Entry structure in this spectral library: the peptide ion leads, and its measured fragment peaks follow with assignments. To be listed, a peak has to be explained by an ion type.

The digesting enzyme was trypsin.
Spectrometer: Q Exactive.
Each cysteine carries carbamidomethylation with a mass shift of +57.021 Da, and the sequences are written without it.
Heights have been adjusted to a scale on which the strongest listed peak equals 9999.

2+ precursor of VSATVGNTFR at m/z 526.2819
120.081;3796 imm. F
159.113;3654 a2
169.097;2473 b2-H2O
175.119;1619 y1
187.108;1752 b2
240.134;3736 b3-H2O
258.146;7756 b3
594.304;9999 y5
693.374;2871 y6
794.409;1889 y7
865.450;6672 y8
952.472;4684 y9
Probability correct: 99%

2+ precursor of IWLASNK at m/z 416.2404
86.097;9999 imm. L/I
129.103;848 y1-H2O
130.087;422 y1-NH3
147.113;603 y1
159.092;324 imm. W
244.129;423 y2-NH3
272.176;465 a2
300.171;235 b2
348.189;302 y3
419.226;388 y4
532.309;1041 y5
718.391;484 y6
Probability correct: 98%

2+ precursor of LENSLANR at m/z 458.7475
84.045;268 imm. E-H2O
86.097;9999 imm. L/I
87.056;508 imm. N
102.055;693 imm. E
112.087;106 imm. R-NH3
157.134;2346 LA-CO internal
158.093;151 y1-NH3
175.119;1023 y1
185.128;567 LA internal
201.124;116 SL internal
202.083;320 NS internal
215.139;3564 a2
226.083;103 EN-H2O internal
243.134;1597 b2
244.093;218 EN internal
272.136;285 y2-NH3
289.163;280 y2
343.174;276 y3-NH3
357.177;111 b3
360.199;1791 y3
426.200;132 b4-H2O
456.258;106 y4-NH3
473.285;1032 y4
560.315;2375 y5
656.349;382 y6-H2O
657.331;1125 y6-NH3
674.359;7382 y6
785.391;353 y7-H2O
786.378;908 y7-NH3
803.401;2199 y7
Probability correct: 99%

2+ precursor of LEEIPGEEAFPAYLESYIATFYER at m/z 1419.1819
215.139;418 a2
243.134;1243 b2
259.093;163 EE internal
284.124;707 PGE internal
372.177;1341 b3
413.167;953 PGEE internal
467.226;187 y3
484.204;930 PGEEA internal
574.291;132 PAYLE internal
614.295;227 y4
631.274;657 PGEEAF internal
715.341;259 y5
786.380;672 y6
899.461;380 y7
1062.519;285 y8
1149.562;831 y9
1278.601;1061 y10
1391.688;1388 y11
1554.757;779 y12
1625.786;448 y13
1705.820;183 y14-NH3
1722.839;9999 y14
1869.907;1859 y15
1940.943;1084 y16
2069.990;557 y17
2256.052;411 y19
2353.112;2607 y20
Probability correct: 99%